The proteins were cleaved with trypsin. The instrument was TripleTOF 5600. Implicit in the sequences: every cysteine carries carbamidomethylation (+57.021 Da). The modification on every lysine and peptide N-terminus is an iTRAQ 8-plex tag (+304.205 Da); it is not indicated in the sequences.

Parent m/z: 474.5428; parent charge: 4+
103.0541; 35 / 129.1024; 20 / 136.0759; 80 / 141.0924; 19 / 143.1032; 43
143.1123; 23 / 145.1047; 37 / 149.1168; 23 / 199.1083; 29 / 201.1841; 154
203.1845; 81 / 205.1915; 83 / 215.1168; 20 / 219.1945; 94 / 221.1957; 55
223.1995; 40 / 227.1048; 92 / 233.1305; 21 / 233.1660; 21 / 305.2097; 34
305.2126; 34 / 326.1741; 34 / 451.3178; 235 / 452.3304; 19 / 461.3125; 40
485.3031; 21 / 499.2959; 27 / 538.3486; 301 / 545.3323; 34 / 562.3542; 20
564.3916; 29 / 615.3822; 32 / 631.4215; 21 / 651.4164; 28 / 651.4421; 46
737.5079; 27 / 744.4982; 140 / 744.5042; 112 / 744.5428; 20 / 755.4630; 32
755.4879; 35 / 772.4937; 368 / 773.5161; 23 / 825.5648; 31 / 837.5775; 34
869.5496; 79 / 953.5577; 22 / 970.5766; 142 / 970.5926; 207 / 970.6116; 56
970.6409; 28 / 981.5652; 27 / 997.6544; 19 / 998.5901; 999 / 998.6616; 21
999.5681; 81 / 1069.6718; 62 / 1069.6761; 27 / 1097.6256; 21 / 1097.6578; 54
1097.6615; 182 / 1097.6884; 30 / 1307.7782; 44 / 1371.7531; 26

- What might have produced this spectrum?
  RTPLPEVFLSK [99%]

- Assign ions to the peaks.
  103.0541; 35 [n/a] / 129.1024; 20 [n/a] / 136.0759; 80 [n/a] / 141.0924; 19 [n/a] / 143.1032; 43 [n/a]
143.1123; 23 [n/a] / 145.1047; 37 [n/a] / 149.1168; 23 [n/a] / 199.1083; 29 [internal-TP] / 201.1841; 154 [n/a]
203.1845; 81 [n/a] / 205.1915; 83 [n/a] / 215.1168; 20 [n/a] / 219.1945; 94 [n/a] / 221.1957; 55 [n/a]
223.1995; 40 [n/a] / 227.1048; 92 [n/a] / 233.1305; 21 [n/a] / 233.1660; 21 [n/a] / 305.2097; 34 [n/a]
305.2126; 34 [intact tag] / 326.1741; 34 [n/a] / 451.3178; 235 [y1] / 452.3304; 19 [n/a] / 461.3125; 40 [b1]
485.3031; 21 [n/a] / 499.2959; 27 [n/a] / 538.3486; 301 [y2] / 545.3323; 34 [b2-NH3] / 562.3542; 20 [b2]
564.3916; 29 [n/a] / 615.3822; 32 [n/a] / 631.4215; 21 [a3] / 651.4164; 28 [n/a] / 651.4421; 46 [n/a]
737.5079; 27 [n/a] / 744.4982; 140 [n/a] / 744.5042; 112 [a4] / 744.5428; 20 [n/a] / 755.4630; 32 [b4-NH3]
755.4879; 35 [n/a] / 772.4937; 368 [b4] / 773.5161; 23 [n/a] / 825.5648; 31 [n/a] / 837.5775; 34 [n/a]
869.5496; 79 [b5] / 953.5577; 22 [n/a] / 970.5766; 142 [n/a] / 970.5926; 207 [a6] / 970.6116; 56 [n/a]
970.6409; 28 [n/a] / 981.5652; 27 [b6-NH3] / 997.6544; 19 [n/a] / 998.5901; 999 [b6] / 998.6616; 21 [n/a]
999.5681; 81 [n/a] / 1069.6718; 62 [n/a] / 1069.6761; 27 [n/a] / 1097.6256; 21 [n/a] / 1097.6578; 54 [n/a]
1097.6615; 182 [b7] / 1097.6884; 30 [n/a] / 1307.7782; 44 [n/a] / 1371.7531; 26 [n/a]

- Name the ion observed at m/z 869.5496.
  m/z 869.5496 represents b5, namely the first 5 residues (RTPLP), charge 1+.

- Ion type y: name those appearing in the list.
  y1 and y2.

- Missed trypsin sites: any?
  Uncut after R1; total 1.